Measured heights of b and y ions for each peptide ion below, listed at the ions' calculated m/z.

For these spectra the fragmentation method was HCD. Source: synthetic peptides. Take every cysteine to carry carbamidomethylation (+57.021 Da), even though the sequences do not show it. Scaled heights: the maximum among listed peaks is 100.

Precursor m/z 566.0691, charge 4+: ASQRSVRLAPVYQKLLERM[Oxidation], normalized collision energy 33
159.076 2 b2
166.053 24 y1
322.154 4 y2
323.858 4 b9+++
339.186 2 y5++
393.222 3 b7++
403.234 10 y6++
451.197 11 y3
485.283 25 b9++
486.272 2 b13+++
533.809 2 b10++
548.795 2 y8++
564.281 41 y4
566.665 25 b15+++
583.344 100 b11++
604.360 4 b16+++
646.855 2 y10++
647.374 3 b17+++
664.875 73 b12++
677.365 50 y5
728.905 70 b13++
792.952 11 b14++
805.460 17 y6
933.519 5 y7

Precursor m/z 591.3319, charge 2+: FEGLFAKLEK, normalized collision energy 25
147.113 16 y1
276.155 7 y2
277.118 67 b2
334.140 36 b3
368.224 1 y6++
389.239 8 y3
424.766 1 y7++
447.224 14 b4
453.276 57 y8++
517.334 8 y4
517.798 26 y9++
588.372 25 y5
594.292 4 b5
665.329 3 b6
735.440 59 y6
793.424 2 b7
848.524 8 y7
905.545 100 y8
1034.588 9 y9
1035.551 17 b9

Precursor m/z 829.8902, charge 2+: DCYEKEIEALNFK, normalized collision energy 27
147.113 20 y1
276.065 50 b2
294.181 37 y2
408.224 42 y3
439.128 23 b3
521.308 17 y4
534.221 4 b8++
546.308 8 y9++
568.171 27 b4
569.740 8 b9++
592.345 35 y5
610.830 5 y10++
626.282 6 b10++
683.303 5 b11++
692.361 38 y11++
696.266 6 b5
721.388 31 y6
756.837 11 b12++
772.377 100 y12++
825.308 28 b6
834.472 34 y7
938.392 23 b7
963.515 53 y8
1067.435 24 b8
1091.609 42 y9
1138.472 20 b9
1220.652 23 y10
1251.556 19 b10
1365.599 11 b11
1383.715 10 y11
1512.667 5 b12

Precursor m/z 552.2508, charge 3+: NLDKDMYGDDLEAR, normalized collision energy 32
175.119 16 y1
228.134 17 b2
244.645 3 y4++
246.156 45 y2
293.645 1 b5++
343.161 4 b3
359.672 1 y6++
375.199 62 y3
469.714 3 y8++
471.256 4 b4
488.283 48 y4
586.283 20 b5
603.310 55 y5
656.796 9 y11++
705.298 3 b12++
714.309 20 y12++
717.324 23 b6
718.337 38 y6
770.851 4 y13++
775.358 100 y7
880.387 3 b7
938.421 30 y8
1052.435 1 b9
1069.462 13 y9
1167.462 5 b10
1184.489 16 y10

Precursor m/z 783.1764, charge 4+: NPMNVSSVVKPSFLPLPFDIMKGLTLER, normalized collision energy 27
175.119 8 y1
212.103 24 b2
304.162 2 y2
343.143 32 b3
408.751 6 y7++
417.246 6 y3
457.186 18 b4
473.927 2 y12+++
474.271 6 y8++
518.293 2 y4
530.813 8 y9++
543.973 14 y14+++
556.255 23 b5
577.305 2 b11++
581.667 4 y15+++
588.326 1 y10++
620.821 2 b12++
631.377 4 y5
643.287 5 b6
688.399 22 y6
692.052 38 y18+++
694.356 3 b13++
710.387 44 y12++
734.750 23 y19+++
750.898 14 b14++
766.929 5 y13++
767.773 8 y20+++
799.424 2 b15++
800.796 4 y21+++
815.455 100 y14++
829.387 7 b8
829.806 17 y22+++
855.966 3 b16++
858.817 68 y23+++
871.997 9 y15++
891.840 25 y24+++
904.492 3 b17++
928.456 16 b9
929.854 46 y25+++
945.531 9 y16++
947.534 7 y8
973.534 24 y26+++
989.048 6 y17++
1005.885 4 y27+++
1035.540 2 b19++
1037.574 52 y18++
1101.621 4 y19++
1419.766 5 y12
1500.788 2 b14